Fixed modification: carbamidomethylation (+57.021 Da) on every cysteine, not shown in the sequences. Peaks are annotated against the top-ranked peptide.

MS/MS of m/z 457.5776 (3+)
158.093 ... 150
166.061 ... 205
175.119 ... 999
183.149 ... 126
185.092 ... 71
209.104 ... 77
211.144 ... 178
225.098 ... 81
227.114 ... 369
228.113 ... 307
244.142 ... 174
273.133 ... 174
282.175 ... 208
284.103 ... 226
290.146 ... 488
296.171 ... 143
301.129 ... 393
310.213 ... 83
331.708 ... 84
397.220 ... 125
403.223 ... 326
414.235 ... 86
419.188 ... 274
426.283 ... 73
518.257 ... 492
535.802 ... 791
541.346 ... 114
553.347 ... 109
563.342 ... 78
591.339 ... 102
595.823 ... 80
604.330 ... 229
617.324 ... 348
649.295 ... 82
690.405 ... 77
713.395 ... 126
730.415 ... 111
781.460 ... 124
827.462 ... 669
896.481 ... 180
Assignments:
y1: 175.119
y2: 290.146
y3: 419.188
y4: 518.257
y5: 617.324
y6: 730.415
y7: 827.462
y7^2: 414.235
y9^2: 535.802
y10^2: 604.330
y10^3: 403.223
b2: 301.129
y1-17: 158.093
y10-17^2: 595.823
a2: 273.133
internal PL-28: 183.149
internal PL: 211.144
internal HS: 225.098
internal SR: 244.142
internal PLV: 310.213
Shortlist:
#1 YHSRPLVVEDR | secure
Mods: none | Chemical formula: C60H95N19O18 | Precursor mass error: +0.5 ppm | Explained intensity: 68% | Bond coverage: 9 of 10 | Protein's organism: Madurella mycetomatis | Order taken from the database: S3-R4

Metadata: Species sampled: Madurella mycetomatis. Sample details: strain: MM55; material: mycelia; treatment: iron limitation; time: 7 days; medium: iron-deplete yeast nitrogen base with glucose and glutamine, pH 6.5; extract: SDS lysate, FASP tryptic digest. Peptides were generated by digestion with trypsin. Fragment spectra were generated by HCD and measured on Q Exactive.